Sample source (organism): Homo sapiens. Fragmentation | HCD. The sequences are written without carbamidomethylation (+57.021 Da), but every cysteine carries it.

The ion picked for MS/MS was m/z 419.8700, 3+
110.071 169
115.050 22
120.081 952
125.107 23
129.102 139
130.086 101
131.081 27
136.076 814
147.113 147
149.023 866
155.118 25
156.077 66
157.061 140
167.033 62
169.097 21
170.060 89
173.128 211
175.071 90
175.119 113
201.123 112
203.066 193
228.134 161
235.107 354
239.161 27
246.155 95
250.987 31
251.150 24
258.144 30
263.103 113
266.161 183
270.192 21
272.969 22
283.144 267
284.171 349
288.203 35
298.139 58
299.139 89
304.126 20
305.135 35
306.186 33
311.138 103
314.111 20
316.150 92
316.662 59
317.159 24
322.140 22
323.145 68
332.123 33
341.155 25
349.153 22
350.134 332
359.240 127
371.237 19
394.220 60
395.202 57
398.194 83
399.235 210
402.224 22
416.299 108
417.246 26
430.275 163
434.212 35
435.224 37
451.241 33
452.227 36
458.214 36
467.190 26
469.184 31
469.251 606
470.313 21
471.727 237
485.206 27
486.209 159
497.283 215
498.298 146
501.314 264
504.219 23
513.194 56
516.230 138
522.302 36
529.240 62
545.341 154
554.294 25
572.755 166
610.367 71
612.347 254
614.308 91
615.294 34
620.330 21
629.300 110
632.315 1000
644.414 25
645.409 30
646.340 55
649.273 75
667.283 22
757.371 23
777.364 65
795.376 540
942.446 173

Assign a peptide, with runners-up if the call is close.
1. LSDFYYGQHK - 90%

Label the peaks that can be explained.
immonium H	110.07
immonium F	120.08
y1-18	129.10
y1-17	130.09
immonium Y	136.08
y1	147.11
a2	173.13
int SD-28	175.07
b2	201.12
int SD	203.07
int DF-28	235.11
int DF	263.10
y2-18	266.16
int FY-28	283.14
y2	284.17
b3-18	298.14
int FY	311.14
b3	316.15
y5(2+)	316.66
int GQH	323.15
int SDF-18	332.12
int YGQ	349.15
int SDF	350.13
y3-18	394.22
y3-17	395.20
y6(2+)	398.19
y4-18	451.24
y4-17	452.23
y4	469.25
y7(2+)	471.73
int YGQH	486.21
int SDFY	513.19
y8(2+)	529.24
y9(2+)	572.76
y5-17	615.29
parent(2+)	629.30
y5	632.32
y6	795.38
y7	942.45

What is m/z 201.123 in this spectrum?
The peak at m/z 201.123 is the ion b2, which here means the first 2 residues (LS), charge 1+.